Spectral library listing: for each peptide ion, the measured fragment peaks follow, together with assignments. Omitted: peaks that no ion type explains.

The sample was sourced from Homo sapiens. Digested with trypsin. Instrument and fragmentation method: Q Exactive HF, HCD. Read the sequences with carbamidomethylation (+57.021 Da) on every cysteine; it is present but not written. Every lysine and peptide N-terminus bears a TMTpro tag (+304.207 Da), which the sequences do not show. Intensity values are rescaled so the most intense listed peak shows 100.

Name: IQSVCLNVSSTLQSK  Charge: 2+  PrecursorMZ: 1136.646
305.215=42% cleaved tag
388.165=5% internal CLN
390.304=37% a1
418.299=100% b1
451.320=54% y1
518.362=5% a2
538.353=73% y2
546.358=55% b2
605.396=7% a3
615.380=10% b3-H2O
633.390=50% b3
648.402=6% y3-H2O
649.385=15% y3-NH3
666.411=44% y3
704.464=16% a4
714.447=18% b4-H2O
732.459=49% b4
779.496=28% y4
864.496=9% a5
880.544=21% y5
892.490=39% b5
967.576=29% y6
977.578=6% a6
1005.574=27% b6
1054.609=57% y7
1091.627=5% a7
1119.618=45% b7
1127.642=10% prec-H2O++
1128.137=22% prec-NH3++
1153.679=17% y8
1190.694=5% a8
1218.685=34% b8
1250.695=4% y9-NH3
1267.720=24% y9
1305.718=10% b9
1374.740=4% b10-H2O
1380.815=9% y10
1392.753=5% b10
1475.789=7% b11-H2O
1493.794=5% b11
1540.834=22% y11
1588.865=5% b12-H2O
1606.881=4% b12
1639.911=6% y12
1726.939=8% y13
1734.942=7% b13
1837.976=7% y14-NH3
1854.992=10% y14
Est. probability: 99%

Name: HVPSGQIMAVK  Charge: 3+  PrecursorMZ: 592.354
101.071=9% imm Q
104.053=4% imm M
157.097=4% internal PS-CO
169.134=2% internal VP-CO
175.090=4% internal MA-CO
185.092=9% internal PS
197.129=2% internal VP
203.085=4% internal MA
217.137=3% internal IM-CO
221.641=3% b1++
224.103=5% internal PSG-H2O
242.114=7% internal PSG
245.132=2% internal IM
271.175=4% b2++
273.120=3% internal SGQ
305.214=10% cleaved tag
319.701=5% b3++
354.212=3% b4-H2O++
363.217=4% b4++
370.172=27% internal PSGQ
382.721=3% b5-H2O++
391.728=4% b5++
414.279=13% a1
442.274=68% b1
446.752=2% b6-H2O++
451.320=59% y1
455.757=47% b6++
483.256=3% internal PSGQI
512.300=12% b7++
513.346=15% a2
541.342=100% b2
550.389=46% y2
577.818=2% b8++
621.426=39% y3
725.426=2% b4
752.467=31% y4
782.450=7% b5
865.550=6% y5
882.513=3% a6
910.509=12% b6
Est. probability: 99%

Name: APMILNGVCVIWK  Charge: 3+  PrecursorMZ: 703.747
159.092=6% imm W
172.072=10% internal NG
228.135=13% internal LN
232.112=17% internal VC-CO
260.107=19% internal VC
271.140=5% internal NGV
285.156=9% internal LNG
305.215=12% cleaved tag
317.128=4% internal GVC
348.257=4% a1
373.192=4% internal CVI
376.252=42% b1
451.321=75% y1
604.346=53% b3
620.373=4% y2-NH3
637.401=98% y2
689.435=8% a4
717.430=100% b4
750.485=40% y3
830.513=35% b5
849.552=10% y4
944.557=9% b6
1001.580=15% b7
1009.586=12% y5
1100.649=10% b8
Est. probability: 99%

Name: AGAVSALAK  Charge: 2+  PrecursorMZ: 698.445
305.215=49% cleaved tag
348.257=27% a1
376.252=75% b1
433.274=34% b2
451.320=100% y1
476.316=23% a3
504.311=100% b3
522.358=81% y2
575.383=16% a4
603.380=83% b4
635.442=58% y3
662.416=5% a5
672.401=12% b5-H2O
690.412=59% b5
706.479=34% y4
733.454=14% a6
743.438=29% b6-H2O
761.449=78% b6
793.512=78% y5
846.542=6% a7
874.534=72% b7
892.582=27% y6
945.571=54% b8
963.612=14% y7
1020.639=38% y8
Est. probability: 99%